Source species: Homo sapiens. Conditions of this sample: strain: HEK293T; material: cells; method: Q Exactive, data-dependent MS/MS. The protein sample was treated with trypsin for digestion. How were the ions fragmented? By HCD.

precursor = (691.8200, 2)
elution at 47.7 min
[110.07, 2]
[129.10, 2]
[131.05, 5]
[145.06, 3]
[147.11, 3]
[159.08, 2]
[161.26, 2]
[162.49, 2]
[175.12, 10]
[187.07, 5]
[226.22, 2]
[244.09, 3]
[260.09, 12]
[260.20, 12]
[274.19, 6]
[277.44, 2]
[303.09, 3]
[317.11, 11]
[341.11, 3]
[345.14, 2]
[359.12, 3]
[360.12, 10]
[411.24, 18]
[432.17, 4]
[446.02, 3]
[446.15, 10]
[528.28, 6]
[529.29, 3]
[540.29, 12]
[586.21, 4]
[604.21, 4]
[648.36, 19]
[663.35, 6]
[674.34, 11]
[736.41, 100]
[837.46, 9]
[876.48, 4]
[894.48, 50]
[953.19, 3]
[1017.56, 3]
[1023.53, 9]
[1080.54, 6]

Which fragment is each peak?
y1 +R at 175.12 | y2 +V at 274.19 | y3 +H at 411.24 | y4 +E at 540.29 | y6 +PV at 736.41 | y7 +T at 837.46 | y8 +G at 894.48 | y9 +E at 1023.53 | y10 +G at 1080.54 | b1 +(+43.01)-S at 131.05 | b3 +GD at 303.09 | b4 +G at 360.12 | GT internal at 159.08 | GE internal at 187.07 | GEG internal at 244.09 | GEGT internal at 345.14 | Imm-H at 110.07

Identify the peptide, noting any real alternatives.
(+43.01)-SGDGEGTPVEHVR
Confidence: near certain

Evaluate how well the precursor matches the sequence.
The mass error is +2.3 ppm, as the calculated m/z is 691.8184.

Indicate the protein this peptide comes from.
Cytoplasmic FMR1-interacting protein 1 (CYFIP1, Q7L576), residues 1228 to 1240.